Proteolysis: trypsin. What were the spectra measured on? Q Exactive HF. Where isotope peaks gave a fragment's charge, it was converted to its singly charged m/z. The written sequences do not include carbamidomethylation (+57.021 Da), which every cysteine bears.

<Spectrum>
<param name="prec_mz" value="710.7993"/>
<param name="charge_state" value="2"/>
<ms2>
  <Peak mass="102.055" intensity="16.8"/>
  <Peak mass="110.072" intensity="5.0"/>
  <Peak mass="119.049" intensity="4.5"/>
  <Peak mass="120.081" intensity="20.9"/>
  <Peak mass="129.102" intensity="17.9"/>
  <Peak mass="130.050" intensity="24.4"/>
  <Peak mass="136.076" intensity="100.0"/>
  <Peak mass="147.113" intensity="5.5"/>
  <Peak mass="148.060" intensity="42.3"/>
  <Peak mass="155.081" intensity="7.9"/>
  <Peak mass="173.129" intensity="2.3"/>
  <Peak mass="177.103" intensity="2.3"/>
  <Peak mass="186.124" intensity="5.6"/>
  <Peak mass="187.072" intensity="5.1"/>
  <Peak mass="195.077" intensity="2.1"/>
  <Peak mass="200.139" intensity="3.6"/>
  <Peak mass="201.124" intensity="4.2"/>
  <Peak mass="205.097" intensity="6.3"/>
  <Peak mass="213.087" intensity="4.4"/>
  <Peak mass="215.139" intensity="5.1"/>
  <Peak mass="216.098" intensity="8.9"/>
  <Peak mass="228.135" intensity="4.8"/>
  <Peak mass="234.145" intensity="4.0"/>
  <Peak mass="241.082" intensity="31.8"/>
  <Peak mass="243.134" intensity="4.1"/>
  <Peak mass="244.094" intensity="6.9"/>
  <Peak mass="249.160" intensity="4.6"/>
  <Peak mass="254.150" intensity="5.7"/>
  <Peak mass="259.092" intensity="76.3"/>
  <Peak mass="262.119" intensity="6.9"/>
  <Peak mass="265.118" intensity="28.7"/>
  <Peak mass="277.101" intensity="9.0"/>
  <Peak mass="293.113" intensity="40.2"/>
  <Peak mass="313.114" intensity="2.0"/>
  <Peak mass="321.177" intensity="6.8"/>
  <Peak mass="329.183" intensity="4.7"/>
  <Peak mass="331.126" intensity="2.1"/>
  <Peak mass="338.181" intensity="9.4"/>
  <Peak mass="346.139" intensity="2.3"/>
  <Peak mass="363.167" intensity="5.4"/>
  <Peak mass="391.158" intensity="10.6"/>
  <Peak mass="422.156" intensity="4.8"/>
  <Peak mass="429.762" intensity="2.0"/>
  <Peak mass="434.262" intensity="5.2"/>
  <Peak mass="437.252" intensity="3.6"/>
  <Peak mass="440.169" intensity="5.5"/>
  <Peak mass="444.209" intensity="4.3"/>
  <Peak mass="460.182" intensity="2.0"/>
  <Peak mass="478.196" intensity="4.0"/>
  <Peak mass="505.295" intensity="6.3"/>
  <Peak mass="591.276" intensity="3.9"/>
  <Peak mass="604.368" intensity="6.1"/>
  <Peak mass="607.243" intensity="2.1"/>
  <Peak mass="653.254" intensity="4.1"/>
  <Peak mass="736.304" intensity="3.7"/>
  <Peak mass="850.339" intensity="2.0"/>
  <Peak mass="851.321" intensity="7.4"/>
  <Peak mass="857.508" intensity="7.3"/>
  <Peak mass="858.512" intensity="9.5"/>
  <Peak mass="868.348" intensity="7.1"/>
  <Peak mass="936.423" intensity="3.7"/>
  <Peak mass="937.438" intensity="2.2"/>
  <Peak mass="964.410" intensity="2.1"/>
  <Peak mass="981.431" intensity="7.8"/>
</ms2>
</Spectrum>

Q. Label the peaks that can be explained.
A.
102.055  imm. E
120.081  imm. F
130.050  y1-18
136.076  imm. Y
148.060  y1
177.103  a2
187.072  internal-GE
200.139  internal-NI-28
205.097  b2
216.098  internal-TN
228.135  internal-NI
244.094  internal-GGE
259.092  y2-18
262.119  b3
265.118  internal-YE-28
277.101  y2
293.113  internal-YE
313.114  internal-DTN-18
329.183  internal-TNI
331.126  internal-DTN
363.167  a4
391.158  b4
422.156  y3-18
440.169  y3
444.209  internal-DTNI
478.196  internal-FDTN
653.254  b6
736.304  b7-18
850.339  b8-18
851.321  b8-17
868.348  b8
964.410  b9-17
981.431  b9

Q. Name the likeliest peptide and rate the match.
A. FGGEFDTNIYEE, probability 99%

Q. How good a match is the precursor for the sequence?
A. Error in ppm: +0.7 (calculated m/z 710.7988).